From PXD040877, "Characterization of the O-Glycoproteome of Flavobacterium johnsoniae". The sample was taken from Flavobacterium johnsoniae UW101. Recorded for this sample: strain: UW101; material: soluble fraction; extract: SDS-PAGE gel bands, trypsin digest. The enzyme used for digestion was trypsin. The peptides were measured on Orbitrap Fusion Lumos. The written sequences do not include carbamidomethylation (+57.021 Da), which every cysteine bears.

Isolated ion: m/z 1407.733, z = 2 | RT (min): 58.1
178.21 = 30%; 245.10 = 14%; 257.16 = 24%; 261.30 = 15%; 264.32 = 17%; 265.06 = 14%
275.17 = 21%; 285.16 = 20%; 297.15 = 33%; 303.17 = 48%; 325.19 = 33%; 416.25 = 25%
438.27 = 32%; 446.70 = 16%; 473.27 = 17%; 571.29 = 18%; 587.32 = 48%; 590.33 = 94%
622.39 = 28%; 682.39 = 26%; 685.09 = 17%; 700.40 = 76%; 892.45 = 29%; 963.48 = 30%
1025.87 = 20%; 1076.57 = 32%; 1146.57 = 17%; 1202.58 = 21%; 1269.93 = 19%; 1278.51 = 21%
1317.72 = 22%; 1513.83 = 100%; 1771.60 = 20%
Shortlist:
1. (+42.01)-LFLGNLCLNDVPVQLLATSNPAQFK [90%]
Modified residues: acetylation on the N-terminus
Formula: C128H204N32O37S
Monoisotopic mass: 2813.4786 Da
Explained intensity: 74%
Bonds covered: 12 of 24
Protein match: Hypothetical lipoprotein (Fjoh_3915, A5FCZ6)
Residues: 312-336
Protein's organism: Flavobacterium johnsoniae
Measured neutral mass: 2813.451 Da
Stretches of unproven order: L1-F2, C7-D10, P12-V13, Q14-L15, T18-N20, P21-K25
Fragment annotation: 275.17: a2; 285.16: b2-H2O; 297.15: PAQ internal; 303.17: b2; 325.19: PVQ internal; 416.25: b3; 438.27: PVQL internal; 473.27: b4; 587.32: b5; 590.33: y5; 622.39: PVQLLA internal; 682.39: b6-H2O; 700.40: b6; 892.45: y8; 963.48: y9; 1076.57: y10; 1202.58: b10; 1317.72: y12; 1513.83: y14